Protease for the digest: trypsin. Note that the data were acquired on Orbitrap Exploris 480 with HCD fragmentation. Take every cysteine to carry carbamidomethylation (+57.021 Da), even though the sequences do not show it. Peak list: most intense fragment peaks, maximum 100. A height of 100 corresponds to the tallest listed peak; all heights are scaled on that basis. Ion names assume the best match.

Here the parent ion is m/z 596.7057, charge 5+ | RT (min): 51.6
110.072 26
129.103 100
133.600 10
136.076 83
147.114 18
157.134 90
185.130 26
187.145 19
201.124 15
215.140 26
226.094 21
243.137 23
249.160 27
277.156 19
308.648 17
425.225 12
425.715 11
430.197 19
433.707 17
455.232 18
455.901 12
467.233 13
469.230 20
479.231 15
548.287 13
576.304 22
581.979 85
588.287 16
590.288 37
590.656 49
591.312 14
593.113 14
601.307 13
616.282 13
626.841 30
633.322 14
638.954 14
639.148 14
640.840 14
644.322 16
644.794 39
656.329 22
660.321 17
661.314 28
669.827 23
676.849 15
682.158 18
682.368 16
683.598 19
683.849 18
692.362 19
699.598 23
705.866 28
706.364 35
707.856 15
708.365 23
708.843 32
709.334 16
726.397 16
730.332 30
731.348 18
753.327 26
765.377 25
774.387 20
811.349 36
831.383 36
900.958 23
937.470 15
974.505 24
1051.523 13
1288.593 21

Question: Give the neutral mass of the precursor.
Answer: 2978.492 Da, i.e. (m/z − 1.00728) × 5.

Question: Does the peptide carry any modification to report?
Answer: Yes - oxidation on M18.

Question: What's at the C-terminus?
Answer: Residue: lysine (K).

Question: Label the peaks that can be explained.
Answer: [(147.114, "y1 +K"), (479.231, "y4 +ACT"), (616.282, "y5 +H"), (308.648, "y5 2+"), (730.332, "y7 +GG"), (831.383, "y8 +T"), (1288.593, "y12"), (644.794, "y12 2+"), (430.197, "y12 3+"), (708.843, "y13 2+ +K"), (765.377, "y14 2+ +L"), (548.287, "y15 3+ +L"), (581.979, "y16 3+ +T"), (900.958, "y17 2+ +G"), (185.130, "b2 +AL"), (661.314, "b6"), (774.387, "b7 +I"), (937.470, "b8 +Y"), (469.230, "b8 2+"), (590.288, "b10 2+ +LE"), (129.103, "y1-H2O"), (660.321, "b12-H2O 2+"), (157.134, "a2"), (187.145, "internal-TL-CO"), (201.124, "internal-LS"), (215.140, "internal-TL"), (243.137, "internal-LE"), (249.160, "internal-IY-CO"), (277.156, "internal-IY"), (110.072, "immonium H"), (136.076, "immonium Y")]

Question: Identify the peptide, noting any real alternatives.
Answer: ALSDHHIYLEGTLLKPNM(ox)VTGGHACTK 0.99

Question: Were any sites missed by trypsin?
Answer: None.